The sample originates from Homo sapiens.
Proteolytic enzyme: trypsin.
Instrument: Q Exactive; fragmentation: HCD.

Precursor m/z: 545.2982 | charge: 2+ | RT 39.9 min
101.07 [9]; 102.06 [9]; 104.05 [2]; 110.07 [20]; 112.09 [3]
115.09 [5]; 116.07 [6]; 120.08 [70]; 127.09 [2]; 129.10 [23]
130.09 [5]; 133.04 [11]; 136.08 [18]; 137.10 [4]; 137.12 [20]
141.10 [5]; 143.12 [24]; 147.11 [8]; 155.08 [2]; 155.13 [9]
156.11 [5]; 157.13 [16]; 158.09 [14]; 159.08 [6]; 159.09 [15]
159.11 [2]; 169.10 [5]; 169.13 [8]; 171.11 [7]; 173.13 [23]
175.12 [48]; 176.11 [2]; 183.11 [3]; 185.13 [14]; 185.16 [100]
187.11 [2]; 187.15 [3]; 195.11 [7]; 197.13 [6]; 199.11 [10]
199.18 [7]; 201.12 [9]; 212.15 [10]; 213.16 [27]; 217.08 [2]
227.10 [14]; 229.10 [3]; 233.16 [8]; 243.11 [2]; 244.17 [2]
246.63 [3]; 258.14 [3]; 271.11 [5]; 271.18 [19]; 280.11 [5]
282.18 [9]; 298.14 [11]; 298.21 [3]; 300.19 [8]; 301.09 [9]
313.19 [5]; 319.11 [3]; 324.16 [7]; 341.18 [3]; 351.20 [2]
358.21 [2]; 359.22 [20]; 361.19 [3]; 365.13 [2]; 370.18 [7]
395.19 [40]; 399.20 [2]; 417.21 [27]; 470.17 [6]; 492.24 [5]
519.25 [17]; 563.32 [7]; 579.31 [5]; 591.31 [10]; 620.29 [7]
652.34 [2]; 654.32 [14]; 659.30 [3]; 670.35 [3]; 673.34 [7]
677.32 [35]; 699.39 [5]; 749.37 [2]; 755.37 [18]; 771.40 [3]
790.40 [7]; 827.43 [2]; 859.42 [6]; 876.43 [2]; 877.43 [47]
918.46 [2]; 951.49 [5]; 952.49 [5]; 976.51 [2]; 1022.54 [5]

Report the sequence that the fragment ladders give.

Charge 2+ and m/z 545.2982 put the neutral mass of the precursor at 1088.582 Da.

From the C-terminus, the y series, with water plus one proton (19.018) as its origin:
y1 155.13: +136.11 = K(+8.01)
y2 212.15: +57.02 = G
y3 359.22: +147.07 = F
y4 519.25: +160.03 = C(+57.02)
y5 620.29: +101.04 = T
y6 677.32: +57.03 = G
y7 790.40: +113.08 = L/I
y8 877.43: +87.03 = S
y9 976.51: +99.08 = V
Spacing between the final y ion and MH+: 113.08 = L/I

b series, reading in from the N-terminus, initial value a proton (1.007):
b2 213.16: +212.15 = possibly L/I + V (order not shown)
b3 300.19: +87.03 = S

The matched sequence, LVSLGTC[Carbamidomethyl]FGK[Label:13C(6)15N(2)], has a theoretical mass of 1088.578 Da. The masses do not tell L from I, so that choice is not read from the ladders.

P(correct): 99%
Peak assignments: 120.08 is imm F, 133.04 is imm C(cam), 137.12 is y1-H2O+, 155.13 is y1+, 185.16 is a2+, 212.15 is y2+, 213.16 is b2+, 258.14 is internal SLG, 282.18 is b3-H2O+, 300.19 is b3+, 301.09 is internal GTC[Carbamidomethyl]-H2O, 319.11 is internal GTC[Carbamidomethyl], 359.22 is y3+, 365.13 is internal C[Carbamidomethyl]FG, 519.25 is y4+, 620.29 is y5+, 659.30 is y6-H2O+, 677.32 is y6+, 790.40 is y7+, 859.42 is y8-H2O+, 877.43 is y8+, 976.51 is y9+